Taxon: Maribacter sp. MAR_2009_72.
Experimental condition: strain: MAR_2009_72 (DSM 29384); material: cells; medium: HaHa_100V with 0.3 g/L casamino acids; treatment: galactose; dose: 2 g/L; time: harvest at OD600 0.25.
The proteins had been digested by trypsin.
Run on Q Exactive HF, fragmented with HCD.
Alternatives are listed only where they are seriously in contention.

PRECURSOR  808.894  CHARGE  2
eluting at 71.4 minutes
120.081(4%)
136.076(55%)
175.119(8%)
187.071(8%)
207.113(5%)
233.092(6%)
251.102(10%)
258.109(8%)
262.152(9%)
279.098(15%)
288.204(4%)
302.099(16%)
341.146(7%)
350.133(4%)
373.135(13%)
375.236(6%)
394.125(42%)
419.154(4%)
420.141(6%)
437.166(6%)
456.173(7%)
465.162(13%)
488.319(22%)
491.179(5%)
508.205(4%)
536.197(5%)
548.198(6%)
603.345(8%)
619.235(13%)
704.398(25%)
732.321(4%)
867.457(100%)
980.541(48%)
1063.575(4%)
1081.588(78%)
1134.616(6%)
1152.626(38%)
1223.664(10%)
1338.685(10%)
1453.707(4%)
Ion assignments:
175.119,y1 +R
262.152,y2 +S
375.236,y3 +I
488.319,y4 +L
603.345,y5 +D
704.398,y6 +T
867.457,y7 +Y
980.541,y8 +I
1081.588,y9 +T
1152.626,y10 +A
1223.664,y11 +A
1338.685,y12 +D
1453.707,y13 +D
279.098,b2 +YD
394.125,b3 +D
465.162,b4 +A
536.197,b5 +A
1063.575,y9-H2O
1134.616,y10-H2O
619.235,b6-H2O
732.321,b7-H2O
251.102,a2
437.166,a4
508.205,a5
187.071,internal DA
258.109,internal DAA
302.099,internal DDA
373.135,internal DDAA
136.076,imm(Y)
First choice: YDDAATIYTDLISR, probability 99%
Modified residues: none; Calculated monoisotopic mass: 1615.7730 Da; Bonds covered: 13 of 13; Order not fixed by the main ion series: none